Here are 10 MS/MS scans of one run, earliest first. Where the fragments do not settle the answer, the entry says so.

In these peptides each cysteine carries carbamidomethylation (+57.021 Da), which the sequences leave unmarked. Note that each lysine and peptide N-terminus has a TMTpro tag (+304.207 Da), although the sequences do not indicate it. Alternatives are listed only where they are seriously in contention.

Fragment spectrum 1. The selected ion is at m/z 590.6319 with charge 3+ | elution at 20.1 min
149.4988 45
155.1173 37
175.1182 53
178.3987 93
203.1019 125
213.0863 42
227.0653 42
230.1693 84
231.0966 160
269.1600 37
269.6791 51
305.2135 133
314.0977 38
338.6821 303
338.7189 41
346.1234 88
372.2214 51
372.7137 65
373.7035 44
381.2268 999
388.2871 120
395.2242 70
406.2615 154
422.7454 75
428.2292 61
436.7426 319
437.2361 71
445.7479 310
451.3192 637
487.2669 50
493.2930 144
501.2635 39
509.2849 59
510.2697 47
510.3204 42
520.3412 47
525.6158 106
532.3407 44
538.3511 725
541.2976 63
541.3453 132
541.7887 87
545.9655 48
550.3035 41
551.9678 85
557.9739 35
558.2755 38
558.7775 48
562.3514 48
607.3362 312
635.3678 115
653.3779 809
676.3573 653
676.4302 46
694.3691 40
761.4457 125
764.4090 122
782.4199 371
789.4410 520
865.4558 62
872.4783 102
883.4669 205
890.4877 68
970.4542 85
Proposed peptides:
1) TSNS[+79.9663]LTEDSK, probability 0.99
Backbone bonds with an ion: 8 of 9
Fragment assignments: {"y1+": 451.32, "y2+": 538.35, "y2++": 269.68, "y3+": 653.38, "y4+": 782.42, "y5+": 883.47, "b1+": 406.26, "b2+": 493.29, "b3+": 607.34, "y2-H2O+": 520.34, "y3-H2O+": 635.37, "y4-H2O+": 764.41, "y5-H2O+": 865.46, "b4-H3PO4+": 676.36, "b5-H3PO4+": 789.44, "b6-H3PO4+": 890.49, "b6-H2O+": 970.45, "prec-H3PO4+++": 557.97, "int(TE-CO)": 203.10, "int(TE-H2O)": 213.09, "int(TE)": 231.10, "int(TED)": 346.12, "cleaved tag": 305.21}

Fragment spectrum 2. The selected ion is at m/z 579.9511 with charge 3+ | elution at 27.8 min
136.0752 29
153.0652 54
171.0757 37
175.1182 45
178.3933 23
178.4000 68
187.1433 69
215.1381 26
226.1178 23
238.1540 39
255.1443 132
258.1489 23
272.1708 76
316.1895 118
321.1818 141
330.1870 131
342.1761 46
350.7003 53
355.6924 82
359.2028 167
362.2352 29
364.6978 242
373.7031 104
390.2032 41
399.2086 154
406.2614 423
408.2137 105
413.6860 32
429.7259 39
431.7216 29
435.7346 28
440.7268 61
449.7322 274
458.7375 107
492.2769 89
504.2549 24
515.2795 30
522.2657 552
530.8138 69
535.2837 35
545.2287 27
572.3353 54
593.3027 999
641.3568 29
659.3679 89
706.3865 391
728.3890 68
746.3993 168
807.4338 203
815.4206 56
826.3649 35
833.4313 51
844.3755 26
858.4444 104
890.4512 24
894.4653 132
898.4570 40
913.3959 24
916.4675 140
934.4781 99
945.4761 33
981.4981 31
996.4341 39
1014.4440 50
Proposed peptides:
1) TPS[+79.9663]SSSTLAYSPR, probability 0.75
2) TPSS[+79.9663]SSTLAYSPR, probability 0.20
The doubt is over which residue is modified.
Fragment assignments (first sequence): {"y1+": 175.12, "y2+": 272.17, "y3+": 359.20, "y4+": 522.27, "y5+": 593.30, "y6+": 706.39, "y7+": 807.43, "y8+": 894.47, "y9+": 981.50, "b1+": 406.26, "b5+": 844.38, "y2-NH3+": 255.14, "y3-NH3+": 342.18, "y4-H2O+": 504.25, "b3-H3PO4+": 572.34, "b4-H3PO4+": 659.37, "b5-H3PO4+": 746.40, "b5-H2O+": 826.36, "b6-H3PO4+": 833.43, "b6-H2O+": 913.40, "b7-H3PO4+": 934.48, "b7-H2O+": 1014.44, "int(TL-CO)": 187.14, "int(TL)": 215.14, "imm(Y)": 136.08}

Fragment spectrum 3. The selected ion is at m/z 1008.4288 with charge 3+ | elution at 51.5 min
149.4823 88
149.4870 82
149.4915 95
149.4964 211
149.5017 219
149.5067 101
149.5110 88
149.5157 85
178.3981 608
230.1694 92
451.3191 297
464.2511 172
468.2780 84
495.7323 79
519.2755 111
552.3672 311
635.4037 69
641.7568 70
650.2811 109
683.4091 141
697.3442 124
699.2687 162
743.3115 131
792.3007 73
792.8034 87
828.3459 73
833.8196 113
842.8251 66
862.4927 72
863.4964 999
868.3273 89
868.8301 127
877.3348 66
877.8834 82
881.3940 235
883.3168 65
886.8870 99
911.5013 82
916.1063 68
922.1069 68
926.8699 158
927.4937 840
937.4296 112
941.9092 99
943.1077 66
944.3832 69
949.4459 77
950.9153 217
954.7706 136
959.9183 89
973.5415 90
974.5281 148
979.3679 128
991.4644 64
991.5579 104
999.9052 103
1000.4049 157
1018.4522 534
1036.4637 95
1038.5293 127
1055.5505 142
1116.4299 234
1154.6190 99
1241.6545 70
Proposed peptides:
1) YGGDS[+79.9663]DHPS[+79.9663]DGETSVQPM[+15.9949]MTK, probability 0.99
Backbone bonds with an ion: 11 of 20
Fragment assignments: {"y1+": 451.32, "y2+": 552.37, "y3+": 683.41, "y5+": 927.49, "y5++": 464.25, "y6+": 1055.55, "y7+": 1154.62, "y8+": 1241.65, "b1+": 468.28, "b4+": 697.34, "b6+": 979.37, "b7+": 1116.43, "y5-CH4SO+": 863.50, "y6-CH4SO+": 991.56, "y6-NH3+": 1038.53, "y6-H2O++": 519.28, "b6-H3PO4+": 881.39, "b7-H3PO4+": 1018.45, "b9-H3PO4++": 641.76, "b10-H3PO4++": 699.27, "b12-H3PO4++": 792.30, "b13-H3PO4++": 842.83, "b16-H3PO4++": 999.91, "b12-H3PO4++ 13C": 792.80, "b16-H3PO4++ 13C": 1000.40}

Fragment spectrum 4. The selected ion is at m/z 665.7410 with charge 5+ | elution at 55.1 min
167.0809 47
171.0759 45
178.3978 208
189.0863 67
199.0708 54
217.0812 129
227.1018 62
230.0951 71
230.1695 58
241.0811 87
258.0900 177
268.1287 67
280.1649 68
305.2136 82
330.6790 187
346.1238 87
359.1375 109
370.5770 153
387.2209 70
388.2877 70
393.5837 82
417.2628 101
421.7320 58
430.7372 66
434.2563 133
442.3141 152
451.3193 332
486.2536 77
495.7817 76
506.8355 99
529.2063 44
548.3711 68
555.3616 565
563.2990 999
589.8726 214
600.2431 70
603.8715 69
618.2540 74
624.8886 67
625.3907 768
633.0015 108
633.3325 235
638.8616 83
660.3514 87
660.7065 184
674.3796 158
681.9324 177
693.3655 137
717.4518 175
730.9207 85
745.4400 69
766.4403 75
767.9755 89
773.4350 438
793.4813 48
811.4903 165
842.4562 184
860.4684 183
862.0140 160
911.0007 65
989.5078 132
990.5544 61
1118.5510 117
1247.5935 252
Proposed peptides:
1) EEPLSEEEPCTSTAIAS[+79.9663]PEKK, probability 0.99
Backbone bonds with an ion: 17 of 20
Fragment assignments: {"y1+": 451.32, "y2++": 442.31, "y3++": 506.84, "y4++": 555.36, "y4+++": 370.58, "y5++": 638.86, "y6++": 674.38, "y7++": 730.92, "y8++": 766.44, "y11++": 911.00, "y13+++": 693.37, "b1+": 434.26, "b2+": 563.30, "b3+": 660.35, "b4+": 773.44, "b5+": 860.47, "b6+": 989.51, "b7+": 1118.55, "b8+": 1247.59, "y5-H3PO4++": 589.87, "y6-H3PO4++": 625.39, "y7-H3PO4++": 681.93, "y8-H3PO4++": 717.45, "y9-H3PO4++": 767.98, "y10-H3PO4++": 811.49, "y11-H3PO4++": 862.01, "y13-H3PO4++": 990.55, "b5-H2O+": 842.46, "a4+": 745.44, "int(TS-H2O)": 171.08, "int(TS)": 189.09, "int(SE-H2O)": 199.07, "int(SE)": 217.08, "int(EP)": 227.10, "int(PC-CO)": 230.10, "int(PC)": 258.09, "int(SEE)": 346.12, "int(PCT)": 359.14, "int(PCTSTA)": 618.25, "cleaved tag": 305.21}

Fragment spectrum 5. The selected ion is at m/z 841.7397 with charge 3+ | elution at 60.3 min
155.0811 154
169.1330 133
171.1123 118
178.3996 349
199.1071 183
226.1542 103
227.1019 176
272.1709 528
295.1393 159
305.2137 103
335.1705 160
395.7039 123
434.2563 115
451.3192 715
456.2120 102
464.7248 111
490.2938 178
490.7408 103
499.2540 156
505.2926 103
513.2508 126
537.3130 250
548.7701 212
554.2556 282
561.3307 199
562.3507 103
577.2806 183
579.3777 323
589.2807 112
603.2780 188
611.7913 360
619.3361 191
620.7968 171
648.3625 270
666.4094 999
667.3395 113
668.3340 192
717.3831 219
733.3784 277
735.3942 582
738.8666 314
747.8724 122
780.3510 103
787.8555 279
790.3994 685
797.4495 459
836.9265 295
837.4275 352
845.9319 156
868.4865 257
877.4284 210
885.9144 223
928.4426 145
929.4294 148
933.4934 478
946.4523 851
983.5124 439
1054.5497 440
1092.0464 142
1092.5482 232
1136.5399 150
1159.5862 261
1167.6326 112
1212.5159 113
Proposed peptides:
1) EANNGSS[+79.9663]PAGSLADAMSQK, probability 0.95
Backbone bonds with an ion: 15 of 18
Fragment assignments: {"y1+": 451.32, "y2+": 579.38, "y3+": 666.41, "y4+": 797.45, "y5+": 868.49, "y6+": 983.51, "y7+": 1054.55, "y8+": 1167.63, "b1+": 434.26, "b2+": 505.29, "b3+": 619.34, "b4+": 733.38, "b5+": 790.40, "b6+": 877.43, "b9+": 1212.52, "y2-NH3+": 562.35, "b7-H3PO4+": 946.45, "cleaved tag": 305.21}

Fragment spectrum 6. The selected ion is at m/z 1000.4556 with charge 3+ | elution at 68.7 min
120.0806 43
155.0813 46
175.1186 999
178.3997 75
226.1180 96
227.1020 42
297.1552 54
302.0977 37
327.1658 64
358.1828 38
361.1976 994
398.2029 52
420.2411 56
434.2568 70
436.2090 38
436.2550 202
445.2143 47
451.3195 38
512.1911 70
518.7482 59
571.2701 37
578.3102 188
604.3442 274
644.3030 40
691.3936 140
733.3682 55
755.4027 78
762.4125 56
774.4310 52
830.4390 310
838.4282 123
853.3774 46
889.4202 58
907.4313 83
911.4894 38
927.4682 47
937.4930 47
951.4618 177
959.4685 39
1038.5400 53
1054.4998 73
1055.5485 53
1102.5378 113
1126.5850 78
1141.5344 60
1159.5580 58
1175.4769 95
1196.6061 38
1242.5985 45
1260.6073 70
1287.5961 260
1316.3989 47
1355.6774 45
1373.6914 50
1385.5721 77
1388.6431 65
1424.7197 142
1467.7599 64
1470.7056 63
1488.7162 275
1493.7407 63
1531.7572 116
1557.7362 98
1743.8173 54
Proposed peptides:
1) DPSESSFSSATLTPSSTCPSLVDS[+79.9663]R, probability 0.45
2) DPSESSFSSATLTPSSTCPS[+79.9663]LVDSR, probability 0.40
The doubt is over which residue is modified.
Fragment assignments (first sequence): {"y1+": 175.12, "y7+": 853.38, "y12+": 1385.57, "b1+": 420.24, "b4+": 733.37, "b6+": 907.43, "b7+": 1054.50, "b8+": 1141.53, "y7-H3PO4+": 755.40, "y12-H3PO4+": 1287.60, "y12-H3PO4++": 644.30, "y13-H3PO4+": 1388.64, "b6-H2O+": 889.42, "imm(F)": 120.08}

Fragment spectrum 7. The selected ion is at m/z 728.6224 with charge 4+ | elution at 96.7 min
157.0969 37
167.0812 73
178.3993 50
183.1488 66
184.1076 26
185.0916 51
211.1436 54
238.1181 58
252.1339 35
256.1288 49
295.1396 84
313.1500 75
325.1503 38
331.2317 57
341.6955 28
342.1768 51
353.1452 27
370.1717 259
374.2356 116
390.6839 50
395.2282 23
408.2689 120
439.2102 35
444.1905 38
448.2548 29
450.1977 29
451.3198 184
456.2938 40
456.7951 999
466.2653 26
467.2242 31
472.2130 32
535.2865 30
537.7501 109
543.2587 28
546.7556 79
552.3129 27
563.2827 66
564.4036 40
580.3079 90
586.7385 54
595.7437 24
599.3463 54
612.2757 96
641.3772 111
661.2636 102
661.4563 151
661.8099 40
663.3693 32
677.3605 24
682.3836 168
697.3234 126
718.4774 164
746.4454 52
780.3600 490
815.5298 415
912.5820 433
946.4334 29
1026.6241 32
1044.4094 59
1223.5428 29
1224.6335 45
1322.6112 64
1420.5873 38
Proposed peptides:
1) S[+79.9663]PQT[+79.9663]PSQMVPLPSANPPGPLK, probability 0.99
Backbone bonds with an ion: 11 of 20
Fragment assignments: {"y1+": 451.32, "y2+": 564.40, "y3+": 661.46, "y3++": 331.23, "y4+": 718.48, "y5+": 815.53, "y5++": 408.27, "y6+": 912.58, "y6++": 456.80, "y7+": 1026.62, "y10++": 641.38, "y12++": 746.45, "b1+": 472.21, "b3+": 697.32, "b9+": 1420.59, "b3-H3PO4+": 599.35, "b4-H3PO4+": 780.36, "b6-H2O+": 1044.41, "b8-H3PO4+": 1223.54, "b9-H3PO4+": 1322.61, "int(PS-CO)": 157.10, "int(PS-H2O)": 167.08, "int(PL-CO)": 183.15, "int(PS)": 185.09, "int(PL)": 211.14, "int(PSA-H2O)": 238.12, "int(PPG)": 252.13, "int(PSA)": 256.13, "int(PSQ-H2O)": 295.14, "int(PSQ)": 313.15, "int(PSAN)": 370.17, "int(PLPS)": 395.23, "int(PSQM)": 444.19, "int(PLPSA)": 466.27, "int(PSANP)": 467.22, "int(PSQMV)": 543.26, "int(PLPSAN)": 580.31}

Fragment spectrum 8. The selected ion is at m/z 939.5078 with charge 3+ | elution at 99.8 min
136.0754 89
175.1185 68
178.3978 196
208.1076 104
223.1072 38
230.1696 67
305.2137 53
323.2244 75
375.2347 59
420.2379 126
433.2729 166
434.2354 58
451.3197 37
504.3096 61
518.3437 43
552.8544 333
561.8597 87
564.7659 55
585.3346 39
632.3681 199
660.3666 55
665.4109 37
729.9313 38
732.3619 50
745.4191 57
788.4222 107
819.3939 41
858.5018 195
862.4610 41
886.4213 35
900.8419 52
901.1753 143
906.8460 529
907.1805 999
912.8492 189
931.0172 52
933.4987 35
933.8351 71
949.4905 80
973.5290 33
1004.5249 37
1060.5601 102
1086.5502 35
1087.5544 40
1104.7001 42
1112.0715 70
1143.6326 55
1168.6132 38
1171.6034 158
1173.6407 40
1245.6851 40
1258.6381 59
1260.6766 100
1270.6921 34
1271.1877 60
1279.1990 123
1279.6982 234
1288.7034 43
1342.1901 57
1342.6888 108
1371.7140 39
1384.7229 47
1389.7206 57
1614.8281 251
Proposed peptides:
1) QGLKS[+79.9663]PQESLSDLGAIESLR, probability 0.99
Backbone bonds with an ion: 12 of 19
Fragment assignments: {"y1+": 175.12, "y3+": 375.23, "y7+": 745.42, "y8+": 858.50, "y9+": 973.53, "y10+": 1060.56, "y11+": 1173.64, "y12+": 1260.68, "y13+": 1389.72, "y15+": 1614.83, "b1+": 433.27, "b4++": 518.34, "y13-H2O+": 1371.71, "y19-H3PO4++": 1143.63, "b5-H3PO4+": 1104.70, "b5-H3PO4++": 552.85, "b7-H3PO4++": 665.41, "b8-H3PO4++": 729.93, "b12-H3PO4++": 931.02, "prec-H3PO4+++": 906.85, "prec-H2O+++": 933.50, "prec-NH3+++": 933.84, "cleaved tag": 305.21, "prec-H3PO4+++ 13C": 907.18}

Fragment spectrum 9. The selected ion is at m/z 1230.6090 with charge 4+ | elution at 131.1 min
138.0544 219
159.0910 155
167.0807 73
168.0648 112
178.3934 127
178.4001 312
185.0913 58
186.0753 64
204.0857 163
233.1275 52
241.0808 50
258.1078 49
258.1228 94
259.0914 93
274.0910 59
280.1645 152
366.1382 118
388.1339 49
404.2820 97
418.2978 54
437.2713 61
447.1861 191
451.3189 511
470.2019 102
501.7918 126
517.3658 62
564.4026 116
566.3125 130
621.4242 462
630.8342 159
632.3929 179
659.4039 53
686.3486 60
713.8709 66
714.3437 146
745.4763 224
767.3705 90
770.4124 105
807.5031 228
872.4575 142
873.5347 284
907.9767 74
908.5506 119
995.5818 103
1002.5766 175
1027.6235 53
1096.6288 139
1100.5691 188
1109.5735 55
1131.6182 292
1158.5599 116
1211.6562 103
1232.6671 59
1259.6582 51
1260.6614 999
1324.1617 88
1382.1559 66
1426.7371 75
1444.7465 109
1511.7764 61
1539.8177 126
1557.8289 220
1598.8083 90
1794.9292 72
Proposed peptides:
1) VLDIQEEEPSIWAETIPYGEPGISS[+79.9663]PVSGGWDTSTWGLK, probability 0.75
2) VLDIQEEEPSIWAETIPYGEPGIS[+79.9663]SPVSGGWDTSTWGLK, probability 0.20
The doubt is over which residue is modified.
Fragment assignments (first sequence): {"y1+": 451.32, "y2+": 564.40, "y3+": 621.42, "y4+": 807.50, "y5+": 908.55, "y6+": 995.58, "y7+": 1096.63, "y8+": 1211.66, "y11+": 1511.78, "y12+": 1598.81, "y14+": 1794.93, "y19++": 1158.56, "b1+": 404.28, "b2+": 517.37, "b3+": 632.39, "b4+": 745.48, "b5+": 873.53, "b6+": 1002.58, "b7+": 1131.62, "b8+": 1260.66, "b10+": 1444.75, "b11+": 1557.83, "y19-H3PO4++": 1109.57, "b10-H2O+": 1426.74, "b11-H2O+": 1539.82, "a8+": 1232.67, "int(PS-H2O)": 167.08, "int(PS)": 185.09, "int(EE-H2O)": 241.08, "int(QE)": 258.11, "int(WA)": 258.12, "int(EE)": 259.09, "int(EEE)": 388.13, "int(PYGE)": 447.19, "imm(W)": 159.09}

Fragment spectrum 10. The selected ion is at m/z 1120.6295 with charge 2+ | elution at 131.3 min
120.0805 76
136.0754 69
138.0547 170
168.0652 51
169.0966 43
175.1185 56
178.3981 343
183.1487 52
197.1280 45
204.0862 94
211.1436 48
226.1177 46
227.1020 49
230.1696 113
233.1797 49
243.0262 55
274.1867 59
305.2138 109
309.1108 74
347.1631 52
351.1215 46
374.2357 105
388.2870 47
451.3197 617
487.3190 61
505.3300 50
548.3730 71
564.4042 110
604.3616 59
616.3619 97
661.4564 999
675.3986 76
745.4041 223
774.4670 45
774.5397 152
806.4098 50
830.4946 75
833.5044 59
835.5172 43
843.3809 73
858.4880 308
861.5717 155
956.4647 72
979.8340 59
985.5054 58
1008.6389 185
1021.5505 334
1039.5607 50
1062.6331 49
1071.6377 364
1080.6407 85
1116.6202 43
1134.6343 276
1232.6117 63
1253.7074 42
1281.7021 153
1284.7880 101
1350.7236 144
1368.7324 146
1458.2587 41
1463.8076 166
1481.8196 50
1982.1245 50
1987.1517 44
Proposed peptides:
1) S[+79.9663]LEEIYLFSLPIK, probability 0.99
Backbone bonds with an ion: 8 of 12
Fragment assignments: {"y1+": 451.32, "y2+": 564.40, "y3+": 661.46, "y4+": 774.54, "y5+": 861.57, "y6+": 1008.64, "y8+": 1284.79, "b4+": 843.38, "b5+": 956.46, "b7+": 1232.61, "b2-H3PO4+": 487.32, "b3-H3PO4+": 616.36, "b4-H3PO4+": 745.40, "b5-H3PO4+": 858.49, "b6-H3PO4+": 1021.55, "b7-H3PO4+": 1134.63, "b8-H3PO4+": 1281.70, "b9-H3PO4+": 1368.73, "b10-H3PO4+": 1481.82, "prec-H3PO4++": 1071.64, "int(LP-CO)": 183.15, "int(LP)": 211.14, "imm(F)": 120.08, "imm(Y)": 136.08, "cleaved tag": 305.21}

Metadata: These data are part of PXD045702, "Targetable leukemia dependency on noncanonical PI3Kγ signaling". The specimen is from Homo sapiens. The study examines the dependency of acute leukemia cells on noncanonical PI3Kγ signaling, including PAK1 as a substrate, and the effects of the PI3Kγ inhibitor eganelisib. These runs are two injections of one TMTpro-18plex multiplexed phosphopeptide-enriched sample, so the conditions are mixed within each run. Sample conditions: extract: phosphopeptide enrichment (Fe-NTA). Protease used: trypsin. Instrument and fragmentation method: Orbitrap Fusion Lumos, HCD.